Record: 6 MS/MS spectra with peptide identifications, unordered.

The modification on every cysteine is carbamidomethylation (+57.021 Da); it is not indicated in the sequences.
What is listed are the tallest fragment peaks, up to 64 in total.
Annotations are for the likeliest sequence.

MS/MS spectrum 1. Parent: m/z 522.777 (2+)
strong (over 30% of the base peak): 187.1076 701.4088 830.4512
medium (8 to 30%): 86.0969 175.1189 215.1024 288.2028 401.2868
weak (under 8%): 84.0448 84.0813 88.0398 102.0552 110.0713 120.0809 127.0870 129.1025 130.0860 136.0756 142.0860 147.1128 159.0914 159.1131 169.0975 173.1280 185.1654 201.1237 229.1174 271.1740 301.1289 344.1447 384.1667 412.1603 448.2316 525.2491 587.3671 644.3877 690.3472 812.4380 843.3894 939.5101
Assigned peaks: y1 +R = 175.1189, y2 +L = 288.2028, y3 +L = 401.2868, y4 +W = 587.3671, y5 +G = 644.3877, y6 +G = 701.4088, y7 +E = 830.4512, b2 +DV = 215.1024, b3 +E = 344.1447, y2-NH3 = 271.1740, y7-H2O = 812.4380, a1 = 88.0398, a2 = 187.1076, internal VE-CO = 201.1237, internal VE = 229.1174, internal GGW = 301.1289, immonium E-H2O = 84.0448, immonium L/I = 86.0969, immonium E = 102.0552, immonium W = 159.0914
Possible sequences: {"DVEGGWLLR": "99%"}
Modified residues: none
Chemical formula: C47H73N13O14
Calculated mass: 1043.5400 Da
Explained intensity: 85%
Backbone bonds with an ion: 7 of 8
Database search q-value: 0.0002
Measured neutral mass: 1043.539 Da

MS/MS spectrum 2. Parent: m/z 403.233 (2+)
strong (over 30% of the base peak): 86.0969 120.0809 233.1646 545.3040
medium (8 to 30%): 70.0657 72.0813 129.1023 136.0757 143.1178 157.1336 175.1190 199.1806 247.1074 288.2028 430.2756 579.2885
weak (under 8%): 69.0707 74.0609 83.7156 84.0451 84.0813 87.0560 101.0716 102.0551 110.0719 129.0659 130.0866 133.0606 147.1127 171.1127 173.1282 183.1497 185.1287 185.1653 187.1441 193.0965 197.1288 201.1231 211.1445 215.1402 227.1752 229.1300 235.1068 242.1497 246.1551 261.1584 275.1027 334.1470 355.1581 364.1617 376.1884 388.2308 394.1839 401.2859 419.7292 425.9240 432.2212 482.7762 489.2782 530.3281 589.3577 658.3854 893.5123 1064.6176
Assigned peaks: y1 +R = 175.1190, y2 +A = 246.1551, y4 +AI = 430.2756, y5 +D = 545.3040, y6 +I = 658.3854, b2 +FI = 261.1584, b3 +D = 376.1884, y2-NH3 = 229.1300, a2 = 233.1646, internal AI-CO = 157.1336, internal AI = 185.1287, immonium L/I = 86.0969, immonium F = 120.0809
Possible sequences: {"FIDAIAR": "95%"}
Modified residues: none
Chemical formula: C37H60N10O10
Calculated mass: 804.4494 Da
Explained intensity: 52%
Backbone bonds with an ion: 5 of 6
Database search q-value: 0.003
Measured neutral mass: 804.451 Da

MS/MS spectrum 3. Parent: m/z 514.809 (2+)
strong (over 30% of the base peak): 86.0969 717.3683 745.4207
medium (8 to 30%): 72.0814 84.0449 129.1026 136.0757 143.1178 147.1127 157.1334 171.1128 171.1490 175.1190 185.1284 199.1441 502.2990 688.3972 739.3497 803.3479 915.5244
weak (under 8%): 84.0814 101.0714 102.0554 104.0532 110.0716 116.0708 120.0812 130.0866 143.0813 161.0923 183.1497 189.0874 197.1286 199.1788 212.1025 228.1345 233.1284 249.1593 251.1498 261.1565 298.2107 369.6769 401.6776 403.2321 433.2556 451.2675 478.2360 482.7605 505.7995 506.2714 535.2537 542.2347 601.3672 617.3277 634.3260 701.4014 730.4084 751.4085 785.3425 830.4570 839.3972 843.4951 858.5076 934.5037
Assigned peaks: y1 +R = 175.1190, y3 +VE = 403.2321, y4 +V = 502.2990, y5 +V = 601.3672, y6 +S = 688.3972, y7 +G = 745.4207, y8 +L = 858.5076, y9 +G = 915.5244, b2 +IG = 171.1128, a2 = 143.1178, parent-H2O 2+ = 505.7995, internal GLG = 228.1345, internal VVV = 298.2107, immonium V = 72.0814, immonium E-H2O = 84.0449, immonium L/I = 86.0969, immonium E = 102.0554
Possible sequences: {"IGLGSVVVER": "99%"}
Modified residues: none
Chemical formula: C45H81N13O14
Calculated mass: 1027.6026 Da
Explained intensity: 42%
Backbone bonds with an ion: 8 of 9
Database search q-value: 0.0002
Measured neutral mass: 1027.603 Da

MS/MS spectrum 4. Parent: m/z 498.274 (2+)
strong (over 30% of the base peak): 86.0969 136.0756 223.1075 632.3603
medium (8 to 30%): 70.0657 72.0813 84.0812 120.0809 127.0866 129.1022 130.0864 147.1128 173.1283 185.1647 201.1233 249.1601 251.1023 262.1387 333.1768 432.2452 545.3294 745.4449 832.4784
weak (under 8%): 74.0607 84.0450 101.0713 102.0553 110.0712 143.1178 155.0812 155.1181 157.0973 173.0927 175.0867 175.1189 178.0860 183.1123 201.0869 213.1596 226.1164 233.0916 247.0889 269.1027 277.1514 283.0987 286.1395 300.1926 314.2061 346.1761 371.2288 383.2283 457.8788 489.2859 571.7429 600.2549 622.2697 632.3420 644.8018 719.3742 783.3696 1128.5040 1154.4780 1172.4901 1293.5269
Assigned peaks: y1 +K = 147.1128, y2 +D = 262.1387, y3 +A = 333.1768, y4 +V = 432.2452, y5 +I = 545.3294, y6 +S = 632.3603, y7 +I = 745.4449, y8 +S = 832.4784, b2 +YS = 251.1023, y1-H2O = 129.1022, y1-NH3 = 130.0864, b2-H2O = 233.0916, b3-H2O = 346.1761, a2 = 223.1075, internal SI-CO = 173.1283, internal SI-H2O = 183.1123, internal IV-CO = 185.1647, internal SI = 201.1233, internal IV = 213.1596, internal VAD = 286.1395, internal SIV = 300.1926, internal ISI = 314.2061, internal SIVA = 371.2288, immonium V = 72.0813, immonium K-NH3 = 84.0812, immonium L/I = 86.0969, immonium Y = 136.0756
Possible sequences: {"YSISIVADK": "99%"}
Modified residues: none
Chemical formula: C45H74N10O15
Calculated mass: 994.5335 Da
Explained intensity: 75%
Backbone bonds with an ion: 8 of 8
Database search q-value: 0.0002
Measured neutral mass: 994.533 Da

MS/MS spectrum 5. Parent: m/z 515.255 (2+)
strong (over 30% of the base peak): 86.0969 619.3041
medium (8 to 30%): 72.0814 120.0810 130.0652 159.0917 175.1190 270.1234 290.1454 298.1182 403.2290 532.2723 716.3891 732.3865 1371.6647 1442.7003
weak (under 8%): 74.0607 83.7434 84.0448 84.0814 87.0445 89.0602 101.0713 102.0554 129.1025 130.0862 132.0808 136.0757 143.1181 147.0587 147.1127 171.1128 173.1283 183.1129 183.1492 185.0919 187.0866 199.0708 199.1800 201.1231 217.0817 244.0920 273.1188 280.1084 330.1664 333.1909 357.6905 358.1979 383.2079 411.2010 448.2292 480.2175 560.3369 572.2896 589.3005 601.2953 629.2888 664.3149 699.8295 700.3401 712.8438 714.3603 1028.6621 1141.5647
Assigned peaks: y1 +R = 175.1190, y2 +D = 290.1454, y3 +I = 403.2290, y4 +E = 532.2723, y5 +S = 619.3041, y6 +L = 732.3865, b2 +(-17.03)-QW = 298.1182, b3 +L = 411.2010, y2-NH3 = 273.1188, y5-H2O = 601.2953, y6-H2O 2+ = 357.6905, b2-H2O = 280.1084, a1 = 84.0448, a2 = 270.1234, a3 = 383.2079, internal LS-CO = 173.1283, internal LS-H2O = 183.1129, internal SE-H2O = 199.0708, internal LS = 201.1231, internal SE = 217.0817, internal LSE = 330.1664, immonium L/I = 86.0969, immonium Q = 101.0713, immonium E = 102.0554, immonium W = 159.0917
Possible sequences: {"(-17.03)-QWLSEIDR": "99%"}
Modified residues: cyclisation to pyroglutamate on the N-terminus
Chemical formula: C46H68N12O15
Calculated mass: 1028.4927 Da
Explained intensity: 64%
Backbone bonds with an ion: 6 of 7
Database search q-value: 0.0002
Measured neutral mass: 1028.495 Da

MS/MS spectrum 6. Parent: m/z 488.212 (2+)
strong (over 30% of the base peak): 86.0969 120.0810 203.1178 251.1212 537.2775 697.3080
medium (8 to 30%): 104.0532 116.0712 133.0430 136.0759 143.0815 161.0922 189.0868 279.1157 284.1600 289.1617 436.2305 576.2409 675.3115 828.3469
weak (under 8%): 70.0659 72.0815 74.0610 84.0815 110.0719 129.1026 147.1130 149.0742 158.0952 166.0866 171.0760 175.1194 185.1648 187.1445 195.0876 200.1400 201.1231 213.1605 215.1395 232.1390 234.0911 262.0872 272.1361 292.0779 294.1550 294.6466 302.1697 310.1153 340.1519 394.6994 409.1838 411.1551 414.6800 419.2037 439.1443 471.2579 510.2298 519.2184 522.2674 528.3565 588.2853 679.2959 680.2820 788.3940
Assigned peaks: y1 +R = 175.1194, y2 +G = 232.1390, y3 +G = 289.1617, y4 +F = 436.2305, y5 +T = 537.2775, y6 +C = 697.3080, y7 +M = 828.3469, y7 2+ = 414.6800, b2 +FM = 279.1157, b3 +C = 439.1443, y1-NH3 = 158.0952, y3-NH3 = 272.1361, y4-NH3 = 419.2037, y6-H2O = 679.2959, y6-NH3 = 680.2820, y6-H2O 2+ = 340.1519, a2 = 251.1212, a3 = 411.1551, internal CT-CO = 234.0911, internal CT = 262.0872, internal MC = 292.0779, immonium T = 74.0610, immonium M = 104.0532, immonium F = 120.0810, immonium C(cam) = 133.0430
Possible sequences: {"FMCTFGGR": "99%"}
Modified residues: only the fixed ones
Chemical formula: C42H62N12O11S2
Calculated mass: 974.4102 Da
Explained intensity: 57%
Backbone bonds with an ion: 7 of 7
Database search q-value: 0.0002
Measured neutral mass: 974.409 Da

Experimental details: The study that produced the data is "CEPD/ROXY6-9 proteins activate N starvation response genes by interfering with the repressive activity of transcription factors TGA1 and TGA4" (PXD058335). Material from Arabidopsis thaliana was analysed. Proteins were digested with trypsin. The spectra were recorded on Q Exactive HF. Processing: isotope clusters collapsed and converted to charge 1; other peaks left as measured.